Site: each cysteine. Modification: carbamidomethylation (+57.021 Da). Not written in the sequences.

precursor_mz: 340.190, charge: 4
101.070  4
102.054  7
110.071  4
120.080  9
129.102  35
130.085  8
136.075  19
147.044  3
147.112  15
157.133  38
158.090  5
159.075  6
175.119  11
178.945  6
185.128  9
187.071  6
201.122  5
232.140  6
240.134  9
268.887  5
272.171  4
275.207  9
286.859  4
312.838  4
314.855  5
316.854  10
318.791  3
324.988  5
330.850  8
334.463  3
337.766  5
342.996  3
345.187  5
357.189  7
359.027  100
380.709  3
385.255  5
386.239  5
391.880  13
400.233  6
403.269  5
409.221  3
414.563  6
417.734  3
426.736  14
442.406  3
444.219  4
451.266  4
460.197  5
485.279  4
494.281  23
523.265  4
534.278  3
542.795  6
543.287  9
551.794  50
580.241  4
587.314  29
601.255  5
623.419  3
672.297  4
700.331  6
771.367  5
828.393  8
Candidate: ALADEREAVQKK
Estimated confidence: good
Modifications: none | Theoretical neutral mass: 1356.7361 Da | Share of listed intensity explained: 42% | Measured neutral mass: 1356.731 Da
Labelled peaks: 147.112 is y1, 275.207 is y2, 403.269 is y3, 494.281 is y8²⁺, 551.794 is y9²⁺, 587.314 is y10²⁺, 391.880 is y10³⁺, 185.128 is b2, 129.102 is y1-H2O, 130.085 is y1-NH3, 385.255 is y3-H2O, 386.239 is y3-NH3, 485.279 is y8-H2O²⁺, 157.133 is a2, 357.189 is internal REA, 101.070 is imm. Q, 102.054 is imm. E

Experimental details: Source organism: Homo sapiens. MS2 fragmentation method: HCD.